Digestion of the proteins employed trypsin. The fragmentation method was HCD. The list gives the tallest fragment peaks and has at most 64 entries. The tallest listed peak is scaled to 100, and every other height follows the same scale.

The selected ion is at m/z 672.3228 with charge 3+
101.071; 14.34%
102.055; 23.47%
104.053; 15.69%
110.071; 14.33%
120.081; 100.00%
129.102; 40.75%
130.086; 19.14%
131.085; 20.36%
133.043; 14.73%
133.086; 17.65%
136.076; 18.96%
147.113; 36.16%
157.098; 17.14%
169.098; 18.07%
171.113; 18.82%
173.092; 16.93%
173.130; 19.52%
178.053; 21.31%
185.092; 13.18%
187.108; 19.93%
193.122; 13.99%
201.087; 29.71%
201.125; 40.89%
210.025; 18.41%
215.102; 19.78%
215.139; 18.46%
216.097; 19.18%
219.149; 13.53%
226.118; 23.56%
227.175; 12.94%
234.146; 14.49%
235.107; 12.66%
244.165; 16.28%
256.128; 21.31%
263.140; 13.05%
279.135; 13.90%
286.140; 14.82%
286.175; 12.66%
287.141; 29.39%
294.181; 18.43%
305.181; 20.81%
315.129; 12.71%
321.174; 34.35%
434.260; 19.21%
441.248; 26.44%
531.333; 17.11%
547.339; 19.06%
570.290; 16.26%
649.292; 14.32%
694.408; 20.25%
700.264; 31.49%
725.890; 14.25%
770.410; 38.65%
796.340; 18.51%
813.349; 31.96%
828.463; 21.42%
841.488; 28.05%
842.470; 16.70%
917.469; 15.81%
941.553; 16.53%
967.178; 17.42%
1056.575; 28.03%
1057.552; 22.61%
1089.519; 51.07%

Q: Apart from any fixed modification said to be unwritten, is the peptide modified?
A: Yes, this peptide carries carbamidomethylation on C6.

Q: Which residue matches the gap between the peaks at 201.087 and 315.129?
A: The observed gap, 114.042, agrees with the residue mass of asparagine (N), 114.043.

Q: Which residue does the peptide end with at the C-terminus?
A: Lysine, i.e. K.

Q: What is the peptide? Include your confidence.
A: AENPQC[Carbamidomethyl]LLGDFVTEFFK
Certainty: confident

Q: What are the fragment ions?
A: 147.113 -> y_1 +K | 294.181 -> y_2 +F | 441.248 -> y_3 +F | 570.290 -> y_4 +E | 770.410 -> y_6 +VT | 917.469 -> y_7 +F | 1089.519 -> y_9 +GD | 201.087 -> b_2 +AE | 315.129 -> b_3 +N | 700.264 -> b_6 +PQC[Carbamidomethyl] | 813.349 -> b_7 +L | 129.102 -> y_1-H2O | 130.086 -> y_1-NH3 | 796.340 -> b_7-NH3 | 173.092 -> a_2 | 286.140 -> internal LGD | 101.071 -> imm. Q | 102.055 -> imm. E | 120.081 -> imm. F | 133.043 -> imm. C(cam)

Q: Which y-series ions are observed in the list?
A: y1, y2, y3, y4, y6, y7 and y9.